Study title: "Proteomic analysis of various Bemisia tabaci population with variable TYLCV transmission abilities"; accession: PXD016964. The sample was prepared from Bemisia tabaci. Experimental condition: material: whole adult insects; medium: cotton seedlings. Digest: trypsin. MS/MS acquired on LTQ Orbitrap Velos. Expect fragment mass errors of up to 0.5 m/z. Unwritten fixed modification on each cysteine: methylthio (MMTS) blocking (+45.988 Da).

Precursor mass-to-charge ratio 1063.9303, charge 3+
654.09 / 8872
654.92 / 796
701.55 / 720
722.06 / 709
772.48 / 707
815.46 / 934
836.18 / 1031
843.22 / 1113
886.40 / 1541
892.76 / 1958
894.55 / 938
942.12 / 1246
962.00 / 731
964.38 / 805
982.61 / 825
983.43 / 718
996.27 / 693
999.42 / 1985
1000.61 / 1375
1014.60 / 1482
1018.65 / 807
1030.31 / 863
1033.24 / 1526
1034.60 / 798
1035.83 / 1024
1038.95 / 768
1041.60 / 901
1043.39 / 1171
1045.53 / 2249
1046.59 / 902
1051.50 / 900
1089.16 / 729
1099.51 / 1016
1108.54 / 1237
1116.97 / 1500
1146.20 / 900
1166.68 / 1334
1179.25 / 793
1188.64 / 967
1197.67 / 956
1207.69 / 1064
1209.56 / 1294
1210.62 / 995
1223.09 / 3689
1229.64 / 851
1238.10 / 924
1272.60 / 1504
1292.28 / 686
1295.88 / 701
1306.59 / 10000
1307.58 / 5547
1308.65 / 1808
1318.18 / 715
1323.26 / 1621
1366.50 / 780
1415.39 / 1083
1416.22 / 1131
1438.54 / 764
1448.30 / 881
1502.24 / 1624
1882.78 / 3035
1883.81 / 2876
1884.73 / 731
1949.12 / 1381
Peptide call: GKVVAVIGAVVDVQFDGDLPPILNALEVANR selected as M+1, highly likely, 85%
Modifications: none
Elemental formula: C144H238N38O43
Matched intensity: 51%
Protein match: ATP synthase subunit beta (BEMITA_LOCUS2140, A0A9P0A2J4)
Residues: 53-83
Measured neutral mass: 3188.769 Da (M+1 peak)
Order taken from the database: G1-K2, V3-V6, I7-A9, V11-D12, Q14-L19, A25-V28, A29-R31
Marked peaks: 654.09 is y12++, 772.48 is y7+, 886.40 is y8+, 894.55 is b10+, 942.12 is b19++, 999.42 is y9+, 1000.61 is y9+ iso1, 1038.95 is b21++, 1108.54 is b12+, 1188.64 is y22-H2O++, 1197.67 is y22++, 1207.69 is b13+, 1209.56 is y11+, 1210.62 is y11+ iso1, 1292.28 is b26-H2O++, 1306.59 is y12+, 1307.58 is y12+ iso1, 1318.18 is y25++, 1415.39 is b28++, 1502.24 is y29++, 1882.78 is b19+, 1883.81 is b19+ iso1